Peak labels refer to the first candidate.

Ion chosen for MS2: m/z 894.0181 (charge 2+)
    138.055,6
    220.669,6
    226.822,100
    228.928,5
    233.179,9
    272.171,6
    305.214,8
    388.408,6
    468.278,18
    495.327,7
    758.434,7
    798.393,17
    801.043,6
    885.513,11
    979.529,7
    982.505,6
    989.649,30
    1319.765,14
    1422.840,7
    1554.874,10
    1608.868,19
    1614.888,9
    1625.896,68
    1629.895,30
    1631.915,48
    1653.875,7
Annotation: y_2 (272.171) | y_6 (989.649) | y_6++ (495.327) | y_9 (1319.765) | b_1 (468.278) | b_4 (798.393) | b_6 (982.505) | b_8++ (758.434) | precursor-NH3++ (885.513) | cleaved tag (305.214)
Proposed sequence: [TMTpro]-YSQDLATK[TMTpro]PR (0.90)
Calculated mass: 1786.0234 Da | Error: -1.0 ppm | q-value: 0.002 | Observed mass: 1786.022 Da | Residues whose order the peaks leave open: S2-D4, L5-A6, T7-K8, P9-R10

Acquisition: The peptides result from digestion with trypsin. The peptides were measured on Orbitrap Fusion Lumos.